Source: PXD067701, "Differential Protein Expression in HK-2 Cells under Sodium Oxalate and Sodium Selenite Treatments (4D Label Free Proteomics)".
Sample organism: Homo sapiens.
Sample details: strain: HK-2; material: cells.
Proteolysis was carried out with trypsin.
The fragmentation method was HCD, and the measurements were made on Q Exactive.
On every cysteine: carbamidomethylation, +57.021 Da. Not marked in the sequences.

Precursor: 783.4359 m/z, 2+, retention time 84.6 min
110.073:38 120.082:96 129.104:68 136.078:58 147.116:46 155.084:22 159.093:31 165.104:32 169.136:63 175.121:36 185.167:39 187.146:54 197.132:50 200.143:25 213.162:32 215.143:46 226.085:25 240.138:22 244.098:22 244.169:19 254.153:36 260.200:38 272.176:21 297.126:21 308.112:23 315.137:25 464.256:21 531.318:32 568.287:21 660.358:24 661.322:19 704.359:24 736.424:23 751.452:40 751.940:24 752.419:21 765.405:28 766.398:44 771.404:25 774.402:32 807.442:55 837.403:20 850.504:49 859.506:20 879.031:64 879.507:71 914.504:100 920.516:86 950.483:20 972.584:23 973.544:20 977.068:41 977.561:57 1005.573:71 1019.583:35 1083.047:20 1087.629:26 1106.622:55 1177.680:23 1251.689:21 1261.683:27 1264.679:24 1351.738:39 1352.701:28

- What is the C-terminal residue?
  That is lysine (K).

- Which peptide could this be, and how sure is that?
  LTSSASVIFEGVDIK (firm, 99%)

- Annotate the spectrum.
  120.082 F immonium | 920.516 y8 | 129.104 y1-H2O | 1106.622 y10 | 807.442 y7 | 187.146 a2 | 197.132 b2-H2O | 215.143 b2 | 147.116 y1 | 1351.738 y13 | 260.200 y2 | 1019.583 y9 | 531.318 y5 | 660.358 y6 | 1264.679 y12